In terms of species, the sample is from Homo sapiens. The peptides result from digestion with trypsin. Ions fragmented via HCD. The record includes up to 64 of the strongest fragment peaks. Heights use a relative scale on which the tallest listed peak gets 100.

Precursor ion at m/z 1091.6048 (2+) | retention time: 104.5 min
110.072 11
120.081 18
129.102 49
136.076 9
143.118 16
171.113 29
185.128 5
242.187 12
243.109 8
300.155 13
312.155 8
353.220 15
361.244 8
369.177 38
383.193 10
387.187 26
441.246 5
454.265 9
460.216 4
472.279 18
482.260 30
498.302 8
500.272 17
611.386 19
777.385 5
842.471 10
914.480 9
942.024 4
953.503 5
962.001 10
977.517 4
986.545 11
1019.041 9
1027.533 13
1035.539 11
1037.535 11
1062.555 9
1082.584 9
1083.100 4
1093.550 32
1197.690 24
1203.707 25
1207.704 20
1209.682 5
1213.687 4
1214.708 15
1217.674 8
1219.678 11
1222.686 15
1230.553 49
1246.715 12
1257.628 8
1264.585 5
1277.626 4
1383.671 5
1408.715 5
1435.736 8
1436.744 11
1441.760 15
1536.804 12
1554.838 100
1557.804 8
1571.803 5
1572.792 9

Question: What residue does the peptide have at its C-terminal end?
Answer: Lysine (K).

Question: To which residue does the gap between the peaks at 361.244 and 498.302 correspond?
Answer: The separation is 137.058, consistent with histidine (H) at residue mass 137.059.

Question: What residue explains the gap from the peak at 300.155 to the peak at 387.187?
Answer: It works out to 87.032, which fits serine (S) (residue mass 87.032).

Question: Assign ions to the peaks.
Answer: 361.24 (y3), 498.30 (y4), 611.39 (y5), 1554.84 (y14), 942.02 (y17(2+)), 171.11 (b2), 300.16 (b3), 387.19 (b4), 500.27 (b5), 1571.80 (b15), 962.00 (b18(2+)), 129.10 (y1-H2O), 242.19 (y2-H2O), 369.18 (b4-H2O), 482.26 (b5-H2O), 143.12 (a2), 1082.58 (prec-H2O(2+)), 110.07 (H immonium)

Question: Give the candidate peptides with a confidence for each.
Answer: AVESLKPSIETLSTDLHTIK
How sure: firm
Next best: none in contention

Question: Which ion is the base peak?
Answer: The identity of the m/z 1554.838 peak is y14: the last 14 residues (PSIETLSTDLHTIK), charge 1+.

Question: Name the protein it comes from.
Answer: Arf-GAP with SH3 domain, ANK repeat and PH domain-containing protein 2 (ASAP2, O43150), residues 237 to 256.